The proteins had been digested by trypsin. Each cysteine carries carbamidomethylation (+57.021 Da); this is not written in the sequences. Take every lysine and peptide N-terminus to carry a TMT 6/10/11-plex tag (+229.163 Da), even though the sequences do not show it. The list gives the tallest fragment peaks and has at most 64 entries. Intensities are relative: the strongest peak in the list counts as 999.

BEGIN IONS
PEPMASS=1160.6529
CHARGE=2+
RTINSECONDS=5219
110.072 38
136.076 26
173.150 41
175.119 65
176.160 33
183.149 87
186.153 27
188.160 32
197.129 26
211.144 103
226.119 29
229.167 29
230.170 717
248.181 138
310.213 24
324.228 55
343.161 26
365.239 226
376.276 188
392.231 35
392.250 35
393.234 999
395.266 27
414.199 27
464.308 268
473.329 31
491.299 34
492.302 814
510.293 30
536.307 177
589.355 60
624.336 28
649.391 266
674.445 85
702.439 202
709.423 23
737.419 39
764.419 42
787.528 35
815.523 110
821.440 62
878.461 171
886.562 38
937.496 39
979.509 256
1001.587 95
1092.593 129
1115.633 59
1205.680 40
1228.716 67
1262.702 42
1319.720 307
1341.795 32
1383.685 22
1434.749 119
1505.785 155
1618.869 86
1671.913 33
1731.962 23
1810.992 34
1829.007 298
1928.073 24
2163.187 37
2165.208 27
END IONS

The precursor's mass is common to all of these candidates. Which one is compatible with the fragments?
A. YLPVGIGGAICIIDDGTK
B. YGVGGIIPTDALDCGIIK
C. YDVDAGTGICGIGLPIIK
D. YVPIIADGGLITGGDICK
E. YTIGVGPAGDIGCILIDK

Selected: D, YVPIIADGGLITGGDICK. b and y ions matched in the spectrum: 6 for A, 3 for B, 3 for C, 28 for D and 4 for E.

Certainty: very high, 99%
Assigned peaks:
376.276,y1
536.307,y2
649.391,y3
764.419,y4
821.440,y5
878.461,y6
979.509,y7
1092.593,y8
1205.680,y9
1262.702,y10
1319.720,y11
1434.749,y12
1505.785,y13
1618.869,y14
1731.962,y15
1829.007,y16
1928.073,y17
393.234,b1
492.302,b2
589.355,b3
702.439,b4
815.523,b5
886.562,b6
1001.587,b7
1115.633,b9
1228.716,b10
1341.795,b11
1671.913,b15
1810.992,y16-H2O
365.239,a1
464.308,a2
674.445,a4
787.528,a5
183.149,internal PI-CO
197.129,internal VP
211.144,internal PI
310.213,internal VPI
324.228,internal PII
343.161,internal DGGL
395.266,internal PIIA
510.293,internal PIIAD
136.076,immonium Y
230.170,whole tag